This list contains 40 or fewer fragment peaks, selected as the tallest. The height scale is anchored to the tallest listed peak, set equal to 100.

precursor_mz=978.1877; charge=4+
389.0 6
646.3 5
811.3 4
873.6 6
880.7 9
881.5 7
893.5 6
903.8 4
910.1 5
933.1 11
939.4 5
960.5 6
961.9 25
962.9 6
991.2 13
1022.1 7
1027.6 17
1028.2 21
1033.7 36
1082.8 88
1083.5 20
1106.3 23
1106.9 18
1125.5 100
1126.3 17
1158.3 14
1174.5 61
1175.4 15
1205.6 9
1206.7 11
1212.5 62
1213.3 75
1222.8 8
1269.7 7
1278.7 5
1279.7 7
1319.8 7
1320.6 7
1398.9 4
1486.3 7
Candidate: SWDFGAFQSSSATDSSMEEIFQHLMAYHQEASKR isolated at M+1
Probability correct: 0.85
Other contenders: something else (0.15)
PTMs: none
Calculated mass: 3907.7206 Da
Matched intensity: 62%
Bonds covered: 10 of 33
Species: Homo sapiens
Observed mass: 3908.722 Da (M+1 peak)
Residues whose order the peaks leave open: S1-W2, A6-F7, T13-I20, F21-R34
Fragment assignments: 873.6 [y_14++] | 1319.8 [y_22++] | 903.8 [y_23+++] | 1398.9 [y_24++] | 933.1 [y_24+++] | 991.2 [y_26+++] | 1033.7 [y_27+++] | 1106.3 [y_29+++] | 1125.5 [y_30+++] | 1174.5 [y_31+++] | 1212.5 [y_32+++] | 389.0 [b_3] | 811.3 [b_7] | 939.4 [b_8] | 1027.6 [y_27-H2O+++] | 1206.7 [y_32-H2O+++] | 646.3 [b_6-H2O] | 1279.7 [b_23-H2O++] | 1082.8 [b_20++ or y_28+++]

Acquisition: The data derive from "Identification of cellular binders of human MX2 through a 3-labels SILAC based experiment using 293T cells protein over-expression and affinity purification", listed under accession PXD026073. Source species: Homo sapiens. The peptides come from proteins digested with trypsin. Note that the instrument was LTQ Orbitrap Velos. The fragment scans are low resolution (about ±0.5 m/z).